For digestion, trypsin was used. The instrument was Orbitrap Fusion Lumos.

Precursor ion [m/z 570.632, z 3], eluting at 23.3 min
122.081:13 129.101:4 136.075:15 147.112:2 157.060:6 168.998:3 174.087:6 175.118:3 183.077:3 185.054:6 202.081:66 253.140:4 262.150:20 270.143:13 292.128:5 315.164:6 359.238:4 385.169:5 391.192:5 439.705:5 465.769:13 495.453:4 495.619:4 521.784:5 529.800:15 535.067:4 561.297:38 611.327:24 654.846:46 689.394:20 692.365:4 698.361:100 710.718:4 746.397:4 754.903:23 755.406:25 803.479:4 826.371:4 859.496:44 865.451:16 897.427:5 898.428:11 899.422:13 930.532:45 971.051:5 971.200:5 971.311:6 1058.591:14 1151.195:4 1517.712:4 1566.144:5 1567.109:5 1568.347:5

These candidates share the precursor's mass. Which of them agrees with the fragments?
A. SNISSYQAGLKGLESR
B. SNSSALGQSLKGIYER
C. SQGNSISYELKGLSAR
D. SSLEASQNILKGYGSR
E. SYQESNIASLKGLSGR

Choice A, SNISSYQAGLKGLESR.

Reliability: 99%
Matched peaks:
mz,ion
175.118,y1
262.150,y2
391.192,y3
561.297,y5
689.394,y6
859.496,y8
930.532,y9
465.769,y9^2
1058.591,y10
529.800,y10^2
611.327,y11^2
654.846,y12^2
698.361,y13^2
754.903,y14^2
202.081,b2
315.164,b3
185.054,b2-NH3
385.169,b4-NH3
174.087,a2
292.128,internal-YQ
136.075,Y immonium
755.406,y14^2 M+1